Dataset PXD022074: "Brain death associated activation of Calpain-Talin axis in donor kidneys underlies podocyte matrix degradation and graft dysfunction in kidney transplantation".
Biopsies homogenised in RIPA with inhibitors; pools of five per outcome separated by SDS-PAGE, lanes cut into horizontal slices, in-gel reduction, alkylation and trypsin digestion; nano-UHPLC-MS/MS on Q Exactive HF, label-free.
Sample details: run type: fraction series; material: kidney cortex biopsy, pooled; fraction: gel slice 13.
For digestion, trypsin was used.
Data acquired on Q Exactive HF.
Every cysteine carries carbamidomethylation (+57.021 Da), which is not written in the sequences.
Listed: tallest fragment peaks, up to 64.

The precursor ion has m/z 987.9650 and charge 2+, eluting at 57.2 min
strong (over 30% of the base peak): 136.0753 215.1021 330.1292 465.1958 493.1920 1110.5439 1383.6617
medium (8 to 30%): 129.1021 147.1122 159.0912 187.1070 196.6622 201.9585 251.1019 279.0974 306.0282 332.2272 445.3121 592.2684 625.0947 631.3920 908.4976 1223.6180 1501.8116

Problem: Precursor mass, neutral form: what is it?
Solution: 1973.915 Da, calculated as (m/z − 1.00728) × 2.

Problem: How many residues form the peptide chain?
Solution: Residue count: 16.

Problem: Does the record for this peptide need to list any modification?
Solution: None to report.

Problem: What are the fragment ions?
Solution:
* 147.1122 = y1 +K
* 332.2272 = y3 +GK
* 445.3121 = y4 +L
* 631.3920 = y5 +W
* 908.4976 = y7 +NY
* 1110.5439 = y9 +SD
* 1383.6617 = y11 +CI
* 215.1021 = b2 +DV
* 330.1292 = b3 +D
* 493.1920 = b4 +Y
* 129.1021 = y1-H2O
* 187.1070 = a2
* 465.1958 = a4
* 251.1019 = int DY-CO
* 279.0974 = int DY
* 136.0753 = imm(Y)
* 159.0912 = imm(W)

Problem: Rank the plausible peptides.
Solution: DVDYVCISDNYWLGKK
Confidence: 0.99

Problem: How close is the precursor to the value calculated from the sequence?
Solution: From the calculated m/z, 987.9669, an error of -2.0 ppm follows.